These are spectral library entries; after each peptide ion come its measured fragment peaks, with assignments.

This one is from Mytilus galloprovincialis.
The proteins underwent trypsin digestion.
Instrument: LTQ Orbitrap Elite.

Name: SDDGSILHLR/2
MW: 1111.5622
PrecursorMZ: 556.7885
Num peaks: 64
102.055 7
110.071 65 immonium H
112.112 13
115.050 25
116.070 7
120.081 7
126.128 8
129.131 7
131.081 19
136.076 11
141.102 7
145.061 7 int GS
157.060 80
158.092 14 y1-NH3
166.061 9
173.055 8 int DG
173.129 10
175.071 50 a2
175.119 100 y1
185.056 11 b2-H2O
187.144 7
199.108 6
203.066 56 b2
223.155 27 int LH-CO
225.196 19
230.170 8
231.061 13 int DD
234.124 7
240.135 8
242.077 14 int DGS-H2O
251.150 60 int LH
253.191 7
253.254 9
255.261 9
257.196 9
259.261 9
259.275 8
260.087 12 int DGS
271.176 12 y2-NH3
288.082 11 int DDG
288.202 38 y2
300.082 7 b3-H2O
311.098 7
318.093 14 b3
326.182 24
339.093 6
355.160 8
357.104 8 b4-H2O
364.233 16 int ILH
375.114 7 b4
376.275 7
390.224 6
401.214 6
408.235 37 y3-NH3
425.261 62 y3
508.287 7
521.318 12 y4-NH3
538.346 82 y4
651.429 38 y5
738.461 21 y6
777.473 7 y7-H2O
778.458 7 y7-NH3
795.483 55 y7
910.509 38 y8
Match confidence: 0.99

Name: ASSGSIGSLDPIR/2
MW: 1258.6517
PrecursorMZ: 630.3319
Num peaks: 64
102.054 7
110.071 15
113.071 6
115.086 4
120.080 8
129.102 5
131.081 9 a2
131.138 6
136.075 45
141.102 4
145.061 6 int SG
158.092 5 y1-NH3
159.077 11 b2
173.092 4
173.128 11 int SI-CO
175.071 5 int SS
175.119 43 y1
183.149 12 int PI-CO
186.088 4
187.071 10
201.087 4
201.123 7 int SI
211.143 9 int PI
215.085 7
227.139 4
228.097 7 b3-H2O
230.170 7
232.092 8 int SSG
232.140 6
240.134 4 int GSI-H2O
249.159 14
253.254 9
257.254 7
258.145 6 int GSI
258.409 5
259.261 8
259.274 10
271.176 6 y2-NH3
277.154 5
288.202 9 y2
290.145 20
299.138 4
301.113 5
302.149 4
354.140 7
368.229 25 y3-NH3
369.175 6
372.151 5 b5-H2O
376.275 4
385.256 100 y3
407.187 5
427.156 17
483.256 4 y4-NH3
500.281 7 y4
520.564 4
700.395 8 y6
757.421 49 y7
849.339 4
870.503 12 y8
957.534 10 y9
1014.553 6 y10
1101.587 9 y11
1132.801 5
1199.617 5
Match confidence: 0.99

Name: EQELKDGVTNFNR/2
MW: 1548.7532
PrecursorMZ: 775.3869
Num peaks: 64
102.054 27 a1
120.081 13 immonium F
129.066 63
129.102 92
130.086 15
136.076 9
147.076 21
147.113 29
173.129 10 int VT-CO
175.119 27 y1
201.124 9 int VT
212.102 20
215.139 9
216.106 9
226.119 12
230.114 9 a2
230.170 22
240.098 82 b2-H2O
241.082 33 b2-NH3
242.187 9 int LK
253.242 8
253.254 14
255.249 10
257.255 21
257.267 8
258.108 49 b2
259.262 11
259.274 9
261.268 11
272.135 15 y2-NH3
285.127 11
302.134 29
304.140 8
352.114 22
359.211 11
369.140 12 b3-H2O
387.151 11 b3
429.197 12
436.230 10 y3
460.261 23
533.247 9 y4-NH3
550.274 12 y4
567.242 17
605.269 10
634.295 9 y5-NH3
651.321 23 y5
685.373 22
750.393 10 y6
756.453 9
785.446 9
805.875 9
807.410 100 y7
817.954 8
915.782 9
922.436 91 y8
925.538 8
972.745 9
1050.526 43 y9
1095.160 9
1100.651 10
1119.137 12
1163.612 21 y10
1325.493 9
1555.197 11
Match confidence: 0.99

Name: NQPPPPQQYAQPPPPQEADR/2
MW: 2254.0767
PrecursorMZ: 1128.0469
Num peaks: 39
101.070 5 immonium Q
126.055 13
132.077 15
167.118 9 int PP-CO
175.119 10 y1
195.113 9 int PP
209.092 4
226.082 5 b2-NH3
226.119 10 int QP
243.108 14 b2
323.171 9 int QPP
340.162 6 b3
354.177 7 int PQQ
361.184 6 y3
420.224 5 int QPPP
451.230 6 int PPQQ
517.279 4 int PPPPQ
548.284 4 int PPPQQ
586.299 7
614.294 4 b6-NH3
638.279 5 int PPQEAD
657.338 5
685.331 7 int PPQQYA
702.359 5
715.339 5 y6
752.360 5
795.362 9 y7-NH3
812.386 19 y7
832.382 8
892.418 9 y8-NH3
909.442 34 y8
989.466 13 y9-NH3
1006.495 100 y9
1117.523 9 y10-NH3
1205.587 12 y11
1368.649 15 y12
1721.827 39 y15
1818.875 44 y16
1915.934 17 y17
Match confidence: 0.99

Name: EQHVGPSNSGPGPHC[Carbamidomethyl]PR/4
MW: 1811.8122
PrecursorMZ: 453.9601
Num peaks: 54
101.611 22
102.055 33 a1
105.267 21
107.786 15
110.071 100 immonium H
115.378 15
116.174 17
122.110 16
124.863 16
138.268 17
139.216 16
157.873 15
157.979 17
175.119 17 y1
194.694 17
198.908 15
223.494 16
235.119 24
242.739 18
246.076 19
272.172 18 y2
285.934 15
305.881 19
356.943 18
359.538 24
377.156 48 b3-H2O
377.315 20
381.348 17
395.168 19 b3
432.202 39 y3
433.555 22
440.178 21
518.945 19
534.849 20
569.261 34 y4
571.761 22
610.359 21
615.488 21
666.314 33 y5
694.866 22
723.336 75 y6
820.394 24 y7
896.801 27
966.796 33
979.046 29
1112.622 28
1187.512 29
1194.660 22
1255.643 33
1312.809 31
1530.564 32
1575.065 46
1756.733 46
1823.957 38
Match confidence: 0.99